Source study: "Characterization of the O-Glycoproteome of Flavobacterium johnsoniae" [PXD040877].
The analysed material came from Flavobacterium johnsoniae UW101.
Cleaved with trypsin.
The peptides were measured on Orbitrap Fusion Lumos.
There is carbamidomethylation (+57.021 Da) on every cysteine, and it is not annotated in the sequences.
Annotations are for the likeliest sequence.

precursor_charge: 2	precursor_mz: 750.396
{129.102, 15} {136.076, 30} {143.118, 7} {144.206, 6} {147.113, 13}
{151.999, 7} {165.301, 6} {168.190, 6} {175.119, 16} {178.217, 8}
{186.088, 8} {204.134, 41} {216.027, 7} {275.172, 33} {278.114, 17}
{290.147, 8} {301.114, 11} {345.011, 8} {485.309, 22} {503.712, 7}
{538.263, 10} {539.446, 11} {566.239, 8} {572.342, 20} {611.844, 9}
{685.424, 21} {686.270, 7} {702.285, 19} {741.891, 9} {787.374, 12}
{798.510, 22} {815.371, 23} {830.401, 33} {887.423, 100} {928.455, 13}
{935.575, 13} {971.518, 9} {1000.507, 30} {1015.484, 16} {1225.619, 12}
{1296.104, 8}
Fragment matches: y_1 +K 147.113; y_2 +G 204.134; y_3 +A 275.172; y_5 +PI 485.309; y_6 +S 572.342; y_7 +I 685.424; y_8 +I 798.510; y_9 +H 935.575; y_12²⁺ +ADT 611.844; b_2 +YN 278.114; b_6 702.285; b_7 +I 815.371; b_8 +I 928.455; b_9 +S 1015.484; b_11 +PI 1225.619; y_1-H2O 129.102; a_7 787.374; precursor-NH3²⁺ 741.891; internal-NA 186.088; internal-NAD 301.114; imm Y 136.076
Candidate sequences:
* YNADTHIISPIAGK: 99%
Theoretical neutral mass: 1498.7780 Da
Share of listed intensity explained: 56%
Backbone bonds with an ion: 9 of 13
Protein match: Hypothetical lipoprotein (Fjoh_0248, A5FND4)
Residues: 143-156
Protein's organism: Flavobacterium johnsoniae
Precursor neutral mass: 1498.777 Da
Order not fixed by the main ion series: Y1-N2, A3-T5, P10-I11